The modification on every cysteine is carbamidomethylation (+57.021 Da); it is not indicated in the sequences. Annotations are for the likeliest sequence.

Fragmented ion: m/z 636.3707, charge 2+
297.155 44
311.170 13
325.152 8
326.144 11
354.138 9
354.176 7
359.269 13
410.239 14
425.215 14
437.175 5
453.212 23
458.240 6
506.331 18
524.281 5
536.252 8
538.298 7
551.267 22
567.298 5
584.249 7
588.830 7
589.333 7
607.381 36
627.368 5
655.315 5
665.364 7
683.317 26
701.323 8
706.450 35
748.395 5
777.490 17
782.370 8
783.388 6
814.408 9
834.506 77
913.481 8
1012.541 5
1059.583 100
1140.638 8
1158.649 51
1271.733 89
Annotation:
- 325.152: int(VD[Dehydrated]GA)
- 359.269: y3
- 506.331: y4
- 607.381: y5
- 627.368: parent-H2O^2
- 665.364: b8
- 706.450: y6
- 748.395: b9-H2O
- 777.490: y7
- 834.506: y8
- 913.481: b10
- 1059.583: y11
- 1140.638: y12-H2O
- 1158.649: y12
- 1271.733: parent
Proposed sequence: IVD[Dehydrated]GAGAVTFLVK, 85%; or anything else, 15%
Modified residues: dehydration on D3 | Formula: C60H98N14O16 | Monoisotopic mass: 1270.7285 Da | Precursor error: -1.3 ppm | Intensity explained: 63% | Cleavages seen: 8 of 12

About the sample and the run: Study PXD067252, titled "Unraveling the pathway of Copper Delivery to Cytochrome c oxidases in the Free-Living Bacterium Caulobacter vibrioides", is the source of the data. The sample originates from Caulobacter vibrioides NA1000. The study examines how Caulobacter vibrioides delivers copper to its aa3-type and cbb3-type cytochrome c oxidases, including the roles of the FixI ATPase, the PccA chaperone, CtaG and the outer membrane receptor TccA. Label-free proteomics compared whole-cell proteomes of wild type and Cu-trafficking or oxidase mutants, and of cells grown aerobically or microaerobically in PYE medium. Sample details: strain: NA1000; material: whole cells. Digest: trypsin. The data come from timsTOF Pro.